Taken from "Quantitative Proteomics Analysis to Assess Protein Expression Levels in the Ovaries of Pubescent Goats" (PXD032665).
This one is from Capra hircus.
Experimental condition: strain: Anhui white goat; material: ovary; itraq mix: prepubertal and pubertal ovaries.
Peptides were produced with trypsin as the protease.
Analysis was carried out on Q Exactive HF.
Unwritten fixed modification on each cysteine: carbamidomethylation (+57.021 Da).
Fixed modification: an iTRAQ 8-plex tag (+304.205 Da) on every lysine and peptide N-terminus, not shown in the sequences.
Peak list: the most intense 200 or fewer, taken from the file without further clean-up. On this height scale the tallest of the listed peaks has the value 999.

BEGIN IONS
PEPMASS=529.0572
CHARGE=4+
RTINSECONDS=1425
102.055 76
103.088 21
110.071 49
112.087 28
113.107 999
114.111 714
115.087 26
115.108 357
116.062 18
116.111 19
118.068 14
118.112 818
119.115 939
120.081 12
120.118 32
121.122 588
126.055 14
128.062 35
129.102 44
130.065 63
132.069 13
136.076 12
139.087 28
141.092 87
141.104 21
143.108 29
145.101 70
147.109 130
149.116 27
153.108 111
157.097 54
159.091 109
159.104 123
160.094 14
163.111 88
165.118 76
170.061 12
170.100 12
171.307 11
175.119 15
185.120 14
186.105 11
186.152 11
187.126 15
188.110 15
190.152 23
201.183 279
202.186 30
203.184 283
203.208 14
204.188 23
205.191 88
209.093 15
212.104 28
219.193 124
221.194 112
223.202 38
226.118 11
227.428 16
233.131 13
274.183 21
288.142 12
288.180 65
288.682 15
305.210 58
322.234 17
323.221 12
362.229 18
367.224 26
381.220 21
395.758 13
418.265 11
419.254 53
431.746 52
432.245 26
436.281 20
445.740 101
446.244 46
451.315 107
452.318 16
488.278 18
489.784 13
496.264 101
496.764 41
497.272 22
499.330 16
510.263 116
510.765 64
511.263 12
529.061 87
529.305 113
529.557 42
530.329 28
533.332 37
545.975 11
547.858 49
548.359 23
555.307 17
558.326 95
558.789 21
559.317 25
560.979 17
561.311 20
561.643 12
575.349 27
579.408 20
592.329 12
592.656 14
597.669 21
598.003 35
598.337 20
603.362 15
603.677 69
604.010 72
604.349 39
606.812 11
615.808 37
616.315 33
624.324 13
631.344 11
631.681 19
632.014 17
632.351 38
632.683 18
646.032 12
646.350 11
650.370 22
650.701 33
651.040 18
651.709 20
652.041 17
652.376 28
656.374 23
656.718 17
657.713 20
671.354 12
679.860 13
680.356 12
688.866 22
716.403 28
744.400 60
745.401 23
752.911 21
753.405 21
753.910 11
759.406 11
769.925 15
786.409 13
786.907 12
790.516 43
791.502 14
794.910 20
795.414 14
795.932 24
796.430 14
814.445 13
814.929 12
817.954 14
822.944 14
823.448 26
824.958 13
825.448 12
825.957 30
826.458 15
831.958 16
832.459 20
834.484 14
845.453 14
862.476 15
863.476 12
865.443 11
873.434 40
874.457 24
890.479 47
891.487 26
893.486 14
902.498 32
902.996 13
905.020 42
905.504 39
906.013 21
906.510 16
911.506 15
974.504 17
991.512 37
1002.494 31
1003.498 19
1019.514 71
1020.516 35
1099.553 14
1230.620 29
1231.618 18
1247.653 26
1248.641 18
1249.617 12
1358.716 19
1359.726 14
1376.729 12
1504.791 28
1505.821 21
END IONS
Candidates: {"NRWEEPNKK": 0.99}
PTMs: only the fixed ones
Precursor mass error: -10.0 ppm
Observed mass: 2112.200 Da
Residues whose order the peaks leave open: none
Explained peaks: 102.055 (Imm-E), 112.087 (Imm-R-NH3), 113.107 (reporter), 114.111 (reporter), 115.108 (reporter), 116.111 (reporter), 118.112 (reporter), 119.115 (reporter), 120.118 (reporter), 121.122 (reporter), 159.091 (Imm-W), 160.094 (Imm-W isotope), 288.180 (b2++), 288.682 (b2++ isotope), 305.210 (intact tag), 381.220 (b3++), 419.254 (b1), 445.740 (b4++), 446.244 (b4++ isotope), 451.315 (y1), 452.318 (y1 isotope), 499.330 (y3++), 510.263 (b5++), 510.765 (b5++ isotope), 511.263 (b5++ 2nd isotope), 529.061 (precursor++++), 547.858 (y4++), 548.359 (y4++ isotope), 558.326 (b2-NH3), 558.789 (b6++), 575.349 (b2), 606.812 (b7-H2O++), 615.808 (b7++), 616.315 (b7++ isotope), 744.400 (b3-NH3), 745.401 (b3-NH3 isotope), 822.944 (b8-H2O++), 823.448 (b8-NH3++), 831.958 (b8++), 832.459 (b8++ isotope), 862.476 (a4), 863.476 (a4 isotope), 890.479 (b4), 891.487 (b4 isotope), 1002.494 (b5-NH3), 1003.498 (b5-NH3 isotope), 1019.514 (b5), 1020.516 (b5 isotope), 1099.553 (b6-NH3), 1230.620 (b7), 1231.618 (b7 isotope)